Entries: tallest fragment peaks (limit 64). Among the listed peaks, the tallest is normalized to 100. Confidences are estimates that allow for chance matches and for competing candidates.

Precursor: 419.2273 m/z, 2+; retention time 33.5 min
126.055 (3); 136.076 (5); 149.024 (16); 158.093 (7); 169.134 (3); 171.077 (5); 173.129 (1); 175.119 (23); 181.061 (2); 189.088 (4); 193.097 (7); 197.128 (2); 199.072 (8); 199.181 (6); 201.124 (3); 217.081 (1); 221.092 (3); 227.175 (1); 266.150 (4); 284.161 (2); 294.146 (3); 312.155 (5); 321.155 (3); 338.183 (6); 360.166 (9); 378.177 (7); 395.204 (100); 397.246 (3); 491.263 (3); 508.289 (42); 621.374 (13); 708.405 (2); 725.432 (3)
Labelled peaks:
- 175.119: y1
- 338.183: y2
- 395.204: y3
- 508.289: y4
- 621.374: y5
- 708.405: y6
- 217.081: b2
- 158.093: y1-NH3
- 321.155: y2-NH3
- 378.177: y3-NH3
- 491.263: y4-NH3
- 199.072: b2-H2O
- 312.155: b3-H2O
- 189.088: a2
- 173.129: internal SL-CO
- 193.097: internal GY-CO
- 199.181: internal LI-CO
- 201.124: internal SL
- 221.092: internal GY
- 227.175: internal LI
- 136.076: Y immonium
Best match: ESLIGYR
Assignment confidence: 99%
Formula: C37H60N10O12; Intensity explained: 82%; Bond coverage: 6 of 6; Source protein: Interferon gamma receptor 1 (IFNGR1, P15260); Location: 474-480; Measured neutral mass: 836.440 Da; Order not shown by the fragments: none

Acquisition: Sample from Homo sapiens. Digestion protease: trypsin. The peptide ions were fragmented by HCD.